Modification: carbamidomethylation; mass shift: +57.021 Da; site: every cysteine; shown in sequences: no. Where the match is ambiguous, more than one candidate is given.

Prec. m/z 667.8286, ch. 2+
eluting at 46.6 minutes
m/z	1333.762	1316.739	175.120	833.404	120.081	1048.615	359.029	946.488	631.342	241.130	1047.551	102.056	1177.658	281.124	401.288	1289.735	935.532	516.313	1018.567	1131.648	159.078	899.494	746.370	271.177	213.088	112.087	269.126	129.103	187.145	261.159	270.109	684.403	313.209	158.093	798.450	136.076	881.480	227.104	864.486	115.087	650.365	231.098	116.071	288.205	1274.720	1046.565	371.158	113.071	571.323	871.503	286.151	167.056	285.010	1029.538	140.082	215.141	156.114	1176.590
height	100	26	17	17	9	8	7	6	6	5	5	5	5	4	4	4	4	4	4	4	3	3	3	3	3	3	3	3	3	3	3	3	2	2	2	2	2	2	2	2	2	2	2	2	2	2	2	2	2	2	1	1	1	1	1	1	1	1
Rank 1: GTETLSDDDLLR (0.99)
Modifications: none
Error: +4.9 ppm
Intensity explained: 27%
Bonds covered: 10 of 11
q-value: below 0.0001
Order not fixed by the main ion series: G1-T2
Ions assigned: 102.056 = Imm-E; 112.087 = Imm-R-NH3; 158.093 = y1-NH3; 159.078 = b2; 175.120 = y1; 270.109 = b3-H2O; 271.177 = y2-NH3; 288.205 = y2; 371.158 = b4-H2O; 401.288 = y3; 516.313 = y4; 631.342 = y5; 746.370 = y6; 833.404 = y7; 946.488 = y8; 1029.538 = y9-H2O; 1047.551 = y9; 1176.590 = y10
Probable co-eluting peptide: REIATINTFLR (2+, m/z 667.39): 286.151 = b2; 571.323 = b5; 650.365 = y5; 684.403 = b6; 798.450 = b7; 899.494 = b8; 935.532 = y8; 1046.565 = b9; 1048.615 = y9; 1177.658 = y10

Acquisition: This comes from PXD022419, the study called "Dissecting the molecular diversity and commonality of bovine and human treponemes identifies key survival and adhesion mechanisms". Experimental condition: material: cell pellet. Proteins were digested with trypsin. The instrument in this experiment was Q Exactive.